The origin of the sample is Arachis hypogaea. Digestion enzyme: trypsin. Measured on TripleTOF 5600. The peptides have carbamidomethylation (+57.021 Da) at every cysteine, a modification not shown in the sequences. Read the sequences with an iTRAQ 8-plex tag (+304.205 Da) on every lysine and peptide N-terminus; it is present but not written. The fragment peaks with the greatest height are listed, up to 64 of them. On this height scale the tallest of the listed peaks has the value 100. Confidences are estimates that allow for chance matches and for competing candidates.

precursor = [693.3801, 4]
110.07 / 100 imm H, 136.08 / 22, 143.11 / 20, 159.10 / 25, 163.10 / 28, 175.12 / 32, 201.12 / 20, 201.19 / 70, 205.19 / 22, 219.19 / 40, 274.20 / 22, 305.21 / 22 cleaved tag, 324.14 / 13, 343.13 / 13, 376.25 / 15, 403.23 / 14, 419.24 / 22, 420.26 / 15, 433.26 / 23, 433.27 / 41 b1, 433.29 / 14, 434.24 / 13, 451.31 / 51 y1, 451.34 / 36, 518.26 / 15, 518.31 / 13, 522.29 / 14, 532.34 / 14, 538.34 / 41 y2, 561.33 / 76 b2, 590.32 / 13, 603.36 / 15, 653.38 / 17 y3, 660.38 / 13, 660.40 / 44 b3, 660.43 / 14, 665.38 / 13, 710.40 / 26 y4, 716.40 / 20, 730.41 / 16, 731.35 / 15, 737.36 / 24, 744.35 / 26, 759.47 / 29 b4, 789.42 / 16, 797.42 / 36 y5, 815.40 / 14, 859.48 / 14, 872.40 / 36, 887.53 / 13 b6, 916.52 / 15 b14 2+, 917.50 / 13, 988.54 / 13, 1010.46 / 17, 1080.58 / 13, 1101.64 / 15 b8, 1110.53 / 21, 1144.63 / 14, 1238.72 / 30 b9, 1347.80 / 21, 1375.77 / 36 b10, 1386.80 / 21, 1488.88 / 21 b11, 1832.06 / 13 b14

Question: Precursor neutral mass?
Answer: In daltons, 2769.491, from (m/z − 1.00728) × 4.

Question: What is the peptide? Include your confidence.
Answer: QQVVAGTLHHITLEAASGDSK - secure, 99%

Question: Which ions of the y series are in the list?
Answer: y1, y2, y3, y4 and y5.

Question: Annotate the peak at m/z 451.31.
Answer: m/z 451.31 is identified as y1, representing the last residue (K), charge 1+.